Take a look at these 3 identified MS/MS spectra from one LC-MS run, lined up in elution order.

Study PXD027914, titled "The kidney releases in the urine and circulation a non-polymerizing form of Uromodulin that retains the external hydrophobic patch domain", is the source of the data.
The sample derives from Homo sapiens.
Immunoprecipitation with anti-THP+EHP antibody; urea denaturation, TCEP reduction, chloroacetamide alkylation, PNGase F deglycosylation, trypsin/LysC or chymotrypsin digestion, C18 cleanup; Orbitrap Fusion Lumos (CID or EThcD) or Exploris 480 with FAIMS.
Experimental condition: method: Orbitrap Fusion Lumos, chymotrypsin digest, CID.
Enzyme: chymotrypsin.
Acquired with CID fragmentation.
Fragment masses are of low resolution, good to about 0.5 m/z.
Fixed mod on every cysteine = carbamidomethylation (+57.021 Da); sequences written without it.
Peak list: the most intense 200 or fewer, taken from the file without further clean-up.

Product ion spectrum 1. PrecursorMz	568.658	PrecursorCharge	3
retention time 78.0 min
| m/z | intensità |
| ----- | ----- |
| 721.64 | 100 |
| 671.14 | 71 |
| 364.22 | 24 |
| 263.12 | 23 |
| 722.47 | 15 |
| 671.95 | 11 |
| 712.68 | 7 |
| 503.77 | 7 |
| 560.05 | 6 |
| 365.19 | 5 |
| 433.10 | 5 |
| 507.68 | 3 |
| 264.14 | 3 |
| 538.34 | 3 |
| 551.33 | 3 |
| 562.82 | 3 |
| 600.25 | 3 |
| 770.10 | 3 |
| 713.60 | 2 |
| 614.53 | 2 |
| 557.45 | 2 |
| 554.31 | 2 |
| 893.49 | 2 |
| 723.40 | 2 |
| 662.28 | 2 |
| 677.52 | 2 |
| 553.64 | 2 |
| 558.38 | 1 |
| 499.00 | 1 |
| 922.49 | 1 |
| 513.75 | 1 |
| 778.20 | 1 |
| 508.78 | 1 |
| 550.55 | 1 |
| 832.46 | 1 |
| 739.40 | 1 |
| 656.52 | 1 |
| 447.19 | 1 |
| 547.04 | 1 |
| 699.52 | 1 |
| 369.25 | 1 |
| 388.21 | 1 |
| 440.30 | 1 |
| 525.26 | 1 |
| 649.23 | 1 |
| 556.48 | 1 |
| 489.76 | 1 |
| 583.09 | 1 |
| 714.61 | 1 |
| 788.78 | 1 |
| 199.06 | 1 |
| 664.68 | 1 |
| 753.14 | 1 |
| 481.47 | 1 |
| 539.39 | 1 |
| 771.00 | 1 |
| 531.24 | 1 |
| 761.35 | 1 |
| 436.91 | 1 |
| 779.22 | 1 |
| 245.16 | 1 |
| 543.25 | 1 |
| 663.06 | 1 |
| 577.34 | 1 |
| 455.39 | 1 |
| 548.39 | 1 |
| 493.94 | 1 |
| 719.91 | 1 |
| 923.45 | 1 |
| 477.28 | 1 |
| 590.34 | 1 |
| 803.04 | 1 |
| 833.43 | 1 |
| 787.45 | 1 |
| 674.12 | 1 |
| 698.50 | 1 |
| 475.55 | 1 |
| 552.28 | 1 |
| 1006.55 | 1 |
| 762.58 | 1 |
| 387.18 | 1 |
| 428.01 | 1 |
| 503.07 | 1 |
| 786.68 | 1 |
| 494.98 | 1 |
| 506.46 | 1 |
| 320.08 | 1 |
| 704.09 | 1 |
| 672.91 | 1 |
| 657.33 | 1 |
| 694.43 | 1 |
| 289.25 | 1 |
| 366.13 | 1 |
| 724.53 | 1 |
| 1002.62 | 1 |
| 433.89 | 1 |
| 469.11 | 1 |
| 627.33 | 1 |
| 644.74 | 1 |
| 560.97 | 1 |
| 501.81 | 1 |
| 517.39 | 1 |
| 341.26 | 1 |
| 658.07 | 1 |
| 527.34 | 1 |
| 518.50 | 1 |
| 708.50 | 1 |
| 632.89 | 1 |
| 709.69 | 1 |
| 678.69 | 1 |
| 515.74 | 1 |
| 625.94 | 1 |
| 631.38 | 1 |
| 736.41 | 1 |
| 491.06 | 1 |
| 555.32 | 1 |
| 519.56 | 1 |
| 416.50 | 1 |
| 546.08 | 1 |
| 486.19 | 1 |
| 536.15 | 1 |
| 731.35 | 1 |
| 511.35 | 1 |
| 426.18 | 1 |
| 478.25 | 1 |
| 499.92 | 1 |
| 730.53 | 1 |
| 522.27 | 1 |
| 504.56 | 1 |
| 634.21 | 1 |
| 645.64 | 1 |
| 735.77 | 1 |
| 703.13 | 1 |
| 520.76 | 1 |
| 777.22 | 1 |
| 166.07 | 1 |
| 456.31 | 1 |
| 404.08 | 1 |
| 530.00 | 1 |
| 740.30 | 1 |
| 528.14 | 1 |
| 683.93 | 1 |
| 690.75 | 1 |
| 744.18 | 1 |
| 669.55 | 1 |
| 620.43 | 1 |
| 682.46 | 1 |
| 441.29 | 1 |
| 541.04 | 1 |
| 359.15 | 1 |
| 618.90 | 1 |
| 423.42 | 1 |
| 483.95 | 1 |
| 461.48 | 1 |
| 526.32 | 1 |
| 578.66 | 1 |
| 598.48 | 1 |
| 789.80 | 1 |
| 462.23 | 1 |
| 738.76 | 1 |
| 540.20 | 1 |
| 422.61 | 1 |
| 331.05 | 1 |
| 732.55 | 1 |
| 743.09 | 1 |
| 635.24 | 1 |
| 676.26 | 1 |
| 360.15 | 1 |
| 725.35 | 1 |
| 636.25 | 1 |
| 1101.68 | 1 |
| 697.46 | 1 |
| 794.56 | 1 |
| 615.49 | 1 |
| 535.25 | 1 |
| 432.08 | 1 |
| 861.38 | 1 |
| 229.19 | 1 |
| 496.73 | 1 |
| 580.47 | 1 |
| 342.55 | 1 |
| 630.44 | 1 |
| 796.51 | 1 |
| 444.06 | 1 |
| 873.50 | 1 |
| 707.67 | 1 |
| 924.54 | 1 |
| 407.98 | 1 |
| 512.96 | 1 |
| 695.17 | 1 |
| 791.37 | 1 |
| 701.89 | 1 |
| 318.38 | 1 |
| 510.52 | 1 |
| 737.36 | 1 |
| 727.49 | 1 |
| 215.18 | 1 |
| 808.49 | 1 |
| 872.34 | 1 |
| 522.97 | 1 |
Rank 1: KLVVSESENKLITPF
Posterior probability: 99%
Backbone bonds with an ion: 4 of 14
Source protein: FRAS1-related extracellular matrix protein 2 (FREM2, Q5SZK8)
Protein's organism: Homo sapiens
Measured neutral mass: 1702.952 Da
Residues whose order the peaks leave open: K1-L11
Fragment annotation: y2+ = 263.12; y3+ = 364.22; y3+ isotope = 365.19; precursor-H2O+++ = 562.82; b11++ = 614.53; b12++ = 671.14; b13++ = 721.64; b14++ = 770.10

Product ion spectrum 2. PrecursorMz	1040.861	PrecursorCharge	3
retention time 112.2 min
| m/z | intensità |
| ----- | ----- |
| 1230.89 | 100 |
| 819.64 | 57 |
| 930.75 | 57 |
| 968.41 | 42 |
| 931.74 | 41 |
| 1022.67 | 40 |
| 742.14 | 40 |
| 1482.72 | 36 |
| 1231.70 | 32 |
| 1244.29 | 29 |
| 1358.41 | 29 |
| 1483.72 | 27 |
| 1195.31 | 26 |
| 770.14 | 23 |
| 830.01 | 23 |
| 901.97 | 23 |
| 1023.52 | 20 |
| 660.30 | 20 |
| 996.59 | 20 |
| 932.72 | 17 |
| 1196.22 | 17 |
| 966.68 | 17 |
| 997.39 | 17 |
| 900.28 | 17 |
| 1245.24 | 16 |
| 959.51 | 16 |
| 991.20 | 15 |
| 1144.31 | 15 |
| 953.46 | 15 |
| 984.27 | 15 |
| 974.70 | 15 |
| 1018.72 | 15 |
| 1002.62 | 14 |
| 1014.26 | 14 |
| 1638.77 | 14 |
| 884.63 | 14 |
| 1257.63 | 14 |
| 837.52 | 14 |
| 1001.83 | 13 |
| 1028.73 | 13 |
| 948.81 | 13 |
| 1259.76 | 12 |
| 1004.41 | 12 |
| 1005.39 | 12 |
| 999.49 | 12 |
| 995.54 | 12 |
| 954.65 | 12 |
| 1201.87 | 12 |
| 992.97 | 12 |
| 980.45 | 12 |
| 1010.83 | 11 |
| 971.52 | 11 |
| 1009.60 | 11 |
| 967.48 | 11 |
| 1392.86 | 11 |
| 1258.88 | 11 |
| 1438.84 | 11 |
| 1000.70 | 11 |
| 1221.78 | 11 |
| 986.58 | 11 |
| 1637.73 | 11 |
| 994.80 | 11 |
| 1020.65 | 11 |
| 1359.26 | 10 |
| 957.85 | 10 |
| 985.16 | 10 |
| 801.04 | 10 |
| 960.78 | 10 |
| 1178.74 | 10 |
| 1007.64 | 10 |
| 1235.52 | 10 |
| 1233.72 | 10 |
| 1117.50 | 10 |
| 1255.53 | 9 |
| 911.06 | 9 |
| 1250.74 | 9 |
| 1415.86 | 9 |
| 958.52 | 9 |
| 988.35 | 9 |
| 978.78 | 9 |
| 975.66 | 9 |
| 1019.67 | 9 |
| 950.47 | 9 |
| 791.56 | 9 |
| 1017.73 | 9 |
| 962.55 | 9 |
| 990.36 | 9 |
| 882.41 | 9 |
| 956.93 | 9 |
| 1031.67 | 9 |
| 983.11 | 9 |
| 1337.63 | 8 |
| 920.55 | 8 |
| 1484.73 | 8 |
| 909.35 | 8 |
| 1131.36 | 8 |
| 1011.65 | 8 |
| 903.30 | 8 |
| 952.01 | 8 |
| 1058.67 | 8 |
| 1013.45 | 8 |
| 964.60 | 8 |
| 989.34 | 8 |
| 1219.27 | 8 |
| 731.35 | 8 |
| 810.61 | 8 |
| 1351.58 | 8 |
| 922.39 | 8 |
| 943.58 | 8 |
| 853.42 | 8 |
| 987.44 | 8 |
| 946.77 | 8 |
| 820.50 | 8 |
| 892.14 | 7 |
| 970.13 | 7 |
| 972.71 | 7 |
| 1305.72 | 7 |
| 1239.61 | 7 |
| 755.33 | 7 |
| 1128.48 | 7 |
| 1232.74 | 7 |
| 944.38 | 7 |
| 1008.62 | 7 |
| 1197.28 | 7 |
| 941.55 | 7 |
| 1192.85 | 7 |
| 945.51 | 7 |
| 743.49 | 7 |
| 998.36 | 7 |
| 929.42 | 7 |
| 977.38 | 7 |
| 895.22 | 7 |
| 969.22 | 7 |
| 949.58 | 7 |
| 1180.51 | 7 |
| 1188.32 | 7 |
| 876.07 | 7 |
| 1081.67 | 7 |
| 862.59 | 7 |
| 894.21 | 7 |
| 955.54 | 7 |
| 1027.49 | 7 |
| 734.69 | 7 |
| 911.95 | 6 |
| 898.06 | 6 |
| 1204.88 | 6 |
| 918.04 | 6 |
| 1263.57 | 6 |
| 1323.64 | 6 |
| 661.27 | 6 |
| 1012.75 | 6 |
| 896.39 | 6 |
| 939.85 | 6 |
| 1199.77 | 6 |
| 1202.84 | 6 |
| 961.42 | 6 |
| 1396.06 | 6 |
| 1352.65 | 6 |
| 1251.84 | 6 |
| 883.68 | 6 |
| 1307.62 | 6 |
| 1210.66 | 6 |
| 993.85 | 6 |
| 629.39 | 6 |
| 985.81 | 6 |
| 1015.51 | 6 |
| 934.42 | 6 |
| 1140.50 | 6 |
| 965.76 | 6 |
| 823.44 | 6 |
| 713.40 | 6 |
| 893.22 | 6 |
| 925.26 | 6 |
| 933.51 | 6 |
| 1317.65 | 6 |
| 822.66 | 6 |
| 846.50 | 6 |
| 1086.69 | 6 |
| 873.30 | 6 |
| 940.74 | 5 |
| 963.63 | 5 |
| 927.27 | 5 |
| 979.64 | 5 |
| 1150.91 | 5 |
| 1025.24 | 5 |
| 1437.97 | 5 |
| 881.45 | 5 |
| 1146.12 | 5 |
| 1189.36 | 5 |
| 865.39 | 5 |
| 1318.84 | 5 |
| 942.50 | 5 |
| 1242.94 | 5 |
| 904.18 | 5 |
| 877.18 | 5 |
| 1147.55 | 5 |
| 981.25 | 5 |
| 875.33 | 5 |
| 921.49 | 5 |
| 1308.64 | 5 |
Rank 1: ERPVAQDVALVECAVPQPRGSEAPSACIL selected as M+1
Posterior probability: 90%
Backbone bonds with an ion: 10 of 28
Source protein: Protein FAM234A (FAM234A, Q9H0X4)
Protein's organism: Homo sapiens
Measured neutral mass: 3119.561 Da (M+1 peak)
Residues whose order the peaks leave open: E1-V11, C13-A14, P16-Q17, G20-E22, P24-A26, C27-L29
Fragment annotation: y6+ = 660.30; y6+ isotope = 661.27; y7+ = 731.35; y14++ = 742.14; b14++ = 770.14; y15++ = 791.56; b15++ = 819.64; y18++ or b18-H2O++ = 971.52; b18++ = 980.45; y10+ = 1004.41; b19++ = 1058.67; b11+ = 1178.74; b22++ = 1195.31; b23++ = 1230.89; y12+ = 1257.63; b12+ = 1307.62; b12+ isotope = 1308.64; b26++ = 1358.41; y14+ = 1482.72; y14+ isotope = 1483.72; b15+ = 1637.73

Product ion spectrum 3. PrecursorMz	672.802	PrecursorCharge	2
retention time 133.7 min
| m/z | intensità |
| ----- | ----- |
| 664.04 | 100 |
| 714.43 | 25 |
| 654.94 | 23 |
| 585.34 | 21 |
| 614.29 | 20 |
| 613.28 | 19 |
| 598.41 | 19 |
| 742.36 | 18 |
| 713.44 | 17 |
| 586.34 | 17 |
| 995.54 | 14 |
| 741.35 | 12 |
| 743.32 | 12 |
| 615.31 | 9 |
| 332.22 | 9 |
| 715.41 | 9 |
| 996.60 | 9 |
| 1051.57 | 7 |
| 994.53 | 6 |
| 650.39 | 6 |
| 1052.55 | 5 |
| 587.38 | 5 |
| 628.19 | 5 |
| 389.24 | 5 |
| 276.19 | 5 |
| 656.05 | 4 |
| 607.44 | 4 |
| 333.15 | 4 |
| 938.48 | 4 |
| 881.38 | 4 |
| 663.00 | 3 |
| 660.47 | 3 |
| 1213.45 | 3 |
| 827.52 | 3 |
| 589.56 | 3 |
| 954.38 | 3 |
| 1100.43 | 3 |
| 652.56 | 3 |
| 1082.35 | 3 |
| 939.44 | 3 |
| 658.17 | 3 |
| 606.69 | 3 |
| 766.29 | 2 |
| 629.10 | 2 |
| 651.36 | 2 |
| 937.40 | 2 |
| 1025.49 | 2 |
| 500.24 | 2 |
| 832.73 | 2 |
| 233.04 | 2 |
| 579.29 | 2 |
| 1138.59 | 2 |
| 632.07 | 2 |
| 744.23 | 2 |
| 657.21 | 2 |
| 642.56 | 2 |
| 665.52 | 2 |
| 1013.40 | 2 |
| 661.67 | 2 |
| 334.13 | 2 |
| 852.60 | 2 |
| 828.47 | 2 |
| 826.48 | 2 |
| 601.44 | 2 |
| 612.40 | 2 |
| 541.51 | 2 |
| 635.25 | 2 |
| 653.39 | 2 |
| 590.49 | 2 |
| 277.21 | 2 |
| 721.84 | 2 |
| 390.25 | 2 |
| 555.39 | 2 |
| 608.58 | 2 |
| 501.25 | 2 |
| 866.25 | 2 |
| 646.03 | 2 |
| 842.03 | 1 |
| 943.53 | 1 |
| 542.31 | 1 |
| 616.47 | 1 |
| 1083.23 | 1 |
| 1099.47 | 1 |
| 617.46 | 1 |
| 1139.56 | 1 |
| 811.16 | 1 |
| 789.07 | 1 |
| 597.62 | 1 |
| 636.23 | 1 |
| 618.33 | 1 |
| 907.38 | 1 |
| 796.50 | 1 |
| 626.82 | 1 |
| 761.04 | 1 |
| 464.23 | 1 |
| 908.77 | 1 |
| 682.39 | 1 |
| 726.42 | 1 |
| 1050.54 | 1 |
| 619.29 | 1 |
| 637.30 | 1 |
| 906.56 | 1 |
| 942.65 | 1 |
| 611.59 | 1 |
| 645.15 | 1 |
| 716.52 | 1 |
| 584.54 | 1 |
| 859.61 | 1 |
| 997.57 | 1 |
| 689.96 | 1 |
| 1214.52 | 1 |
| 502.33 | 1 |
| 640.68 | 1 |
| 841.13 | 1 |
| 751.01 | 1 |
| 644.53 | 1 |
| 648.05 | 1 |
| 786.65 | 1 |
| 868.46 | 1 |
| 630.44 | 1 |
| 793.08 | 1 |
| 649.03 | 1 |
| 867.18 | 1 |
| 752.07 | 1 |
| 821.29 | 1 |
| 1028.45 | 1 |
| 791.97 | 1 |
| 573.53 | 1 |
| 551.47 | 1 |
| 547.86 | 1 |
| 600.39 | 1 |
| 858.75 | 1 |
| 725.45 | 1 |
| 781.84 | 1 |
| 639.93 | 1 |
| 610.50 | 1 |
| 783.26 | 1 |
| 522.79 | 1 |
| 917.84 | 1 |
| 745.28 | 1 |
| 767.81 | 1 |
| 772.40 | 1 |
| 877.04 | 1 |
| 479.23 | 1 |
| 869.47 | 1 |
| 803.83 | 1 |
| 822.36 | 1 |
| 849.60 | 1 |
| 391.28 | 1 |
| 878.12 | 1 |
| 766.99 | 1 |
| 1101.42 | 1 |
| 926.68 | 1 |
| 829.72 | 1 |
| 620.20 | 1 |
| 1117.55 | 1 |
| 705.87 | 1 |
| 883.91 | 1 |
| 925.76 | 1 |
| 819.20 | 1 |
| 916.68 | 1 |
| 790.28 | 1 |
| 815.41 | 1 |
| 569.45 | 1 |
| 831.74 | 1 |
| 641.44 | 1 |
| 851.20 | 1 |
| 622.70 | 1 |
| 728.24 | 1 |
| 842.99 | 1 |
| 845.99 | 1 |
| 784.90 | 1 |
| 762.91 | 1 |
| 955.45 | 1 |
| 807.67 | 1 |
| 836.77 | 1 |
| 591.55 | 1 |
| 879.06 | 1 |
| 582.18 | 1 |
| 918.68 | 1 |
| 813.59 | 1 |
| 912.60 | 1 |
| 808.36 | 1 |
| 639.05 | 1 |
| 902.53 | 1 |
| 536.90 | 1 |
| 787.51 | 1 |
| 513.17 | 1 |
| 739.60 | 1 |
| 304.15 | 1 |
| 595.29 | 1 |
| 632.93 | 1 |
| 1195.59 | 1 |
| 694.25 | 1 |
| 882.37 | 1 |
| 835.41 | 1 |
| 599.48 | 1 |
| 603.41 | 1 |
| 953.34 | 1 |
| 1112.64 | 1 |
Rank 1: SASAFDDGN[+0.9840]FSLL
Posterior probability: 90%
Backbone bonds with an ion: 5 of 12
Source protein: Matrix remodeling-associated protein 8 (MXRA8, Q9BRK3)
Protein's organism: Homo sapiens
Measured neutral mass: 1343.589 Da
Residues whose order the peaks leave open: S1-F5, D7-F10
Fragment annotation: y3+ = 332.22; b6+ = 579.29; precursor-H2O++ = 664.04; y7+ = 766.29; y8+ = 881.38; y8+ isotope = 882.37; b10-H2O+ = 995.54; b10-H2O+ isotope = 996.60; b11+ = 1100.43; b11+ isotope = 1101.42; b12+ = 1213.45; b12+ isotope = 1214.52